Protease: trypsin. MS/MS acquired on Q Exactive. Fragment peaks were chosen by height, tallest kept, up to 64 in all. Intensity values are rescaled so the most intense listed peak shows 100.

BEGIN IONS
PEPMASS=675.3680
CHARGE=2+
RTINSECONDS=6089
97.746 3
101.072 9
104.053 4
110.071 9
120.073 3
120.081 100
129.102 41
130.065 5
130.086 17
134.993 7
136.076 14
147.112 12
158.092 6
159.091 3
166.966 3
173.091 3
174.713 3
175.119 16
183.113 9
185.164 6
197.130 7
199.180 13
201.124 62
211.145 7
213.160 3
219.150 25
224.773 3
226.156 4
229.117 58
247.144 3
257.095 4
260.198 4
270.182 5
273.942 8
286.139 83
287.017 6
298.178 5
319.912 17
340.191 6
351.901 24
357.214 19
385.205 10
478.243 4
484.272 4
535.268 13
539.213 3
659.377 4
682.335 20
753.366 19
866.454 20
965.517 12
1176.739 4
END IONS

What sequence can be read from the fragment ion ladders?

With m/z 675.3680 and charge 2+, the precursor has a neutral mass of 1348.721 Da.

The y ladder begins at 19.018 (water plus a proton) and is read from the C-terminus:
y1 175.119: +156.101 = R
y? 478.243: +303.124 = a gap consistent with M(+15.99) + R
y? 535.268: +57.025 = G
y? 682.335: +147.067 = F
y? 753.366: +71.031 = A
y? 866.454: +113.088 = L/I
y? 965.517: +99.063 = V
The whole peptide (MH+) lies 384.21 above the last y ion, matching a gap, not read here

b ladder, starting at 1.007 for a proton, read from the N-terminus:
b2 229.117: +228.110 = a gap consistent with D + L/I, or E + V, or M + P
b3 286.139: +57.022 = G
b4 385.205: +99.066 = V
b5 484.272: +99.067 = V

These steps get as far as {228.110}GVVLAFG{303.124}R, leaving the gaps open. Any L could be I.

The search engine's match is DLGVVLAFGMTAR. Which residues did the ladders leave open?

- DL: calculated 228.111, observed 228.110
- MTA: calculated 303.125, observed 303.124
Total: 1348.717 Da calculated, 1348.721 Da from the precursor.

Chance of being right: 99%
Ions assigned: 104.053: imm M; 120.081: imm F; 158.092: y1-NH3; 173.091: int. TA; 175.119: y1; 185.164: int. VL-CO; 201.124: a2; 213.160: int. VL; 229.117: b2; 270.182: int. LGV; 286.139: b3; 357.214: a4; 385.205: b4; 478.243: y4; 484.272: b5; 535.268: y5; 682.335: y6; 753.366: y7; 866.454: y8; 965.517: y9